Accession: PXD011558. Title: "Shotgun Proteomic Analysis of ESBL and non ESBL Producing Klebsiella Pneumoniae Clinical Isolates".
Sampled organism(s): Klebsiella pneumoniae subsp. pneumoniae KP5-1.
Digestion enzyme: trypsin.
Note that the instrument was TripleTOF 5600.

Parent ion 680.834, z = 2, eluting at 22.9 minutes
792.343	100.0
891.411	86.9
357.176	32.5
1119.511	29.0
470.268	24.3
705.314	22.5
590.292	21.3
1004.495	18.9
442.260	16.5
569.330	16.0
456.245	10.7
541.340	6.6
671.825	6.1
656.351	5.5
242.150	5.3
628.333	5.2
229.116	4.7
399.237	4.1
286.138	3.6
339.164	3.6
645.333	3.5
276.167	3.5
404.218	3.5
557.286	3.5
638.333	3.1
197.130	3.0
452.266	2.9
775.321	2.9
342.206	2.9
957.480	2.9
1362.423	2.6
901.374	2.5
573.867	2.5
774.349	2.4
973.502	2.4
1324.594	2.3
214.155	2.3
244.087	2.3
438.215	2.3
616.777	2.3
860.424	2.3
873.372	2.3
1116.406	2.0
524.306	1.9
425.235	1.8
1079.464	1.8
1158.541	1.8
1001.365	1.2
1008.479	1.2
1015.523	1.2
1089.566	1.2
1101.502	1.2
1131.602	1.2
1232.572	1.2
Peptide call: AGIDIVSDGEQTR (confidence 99%)
Mods: none
Calculated monoisotopic mass: 1359.6630 Da
Matched intensity: 87%
Cleavages seen: 10 of 12
Neutral mass: 1359.653 Da
Fragment assignments: {"214.155": "a3", "229.116": "int ID", "242.150": "b3", "276.167": "y2", "286.138": "int GID", "339.164": "b4-H2O", "342.206": "int IDI", "357.176": "b4", "404.218": "y3", "442.260": "a5", "452.266": "b5-H2O", "470.268": "b5", "541.340": "a6", "569.330": "b6", "590.292": "y5", "638.333": "b7-H2O", "645.333": "y12^2+", "656.351": "b7", "671.825": "precursor-H2O^2+", "705.314": "y6", "774.349": "y7-H2O", "775.321": "y7-NH3", "792.343": "y7", "873.372": "y8-H2O", "891.411": "y8", "957.480": "b10", "1004.495": "y9", "1101.502": "y10-H2O", "1119.511": "y10", "1232.572": "y11"}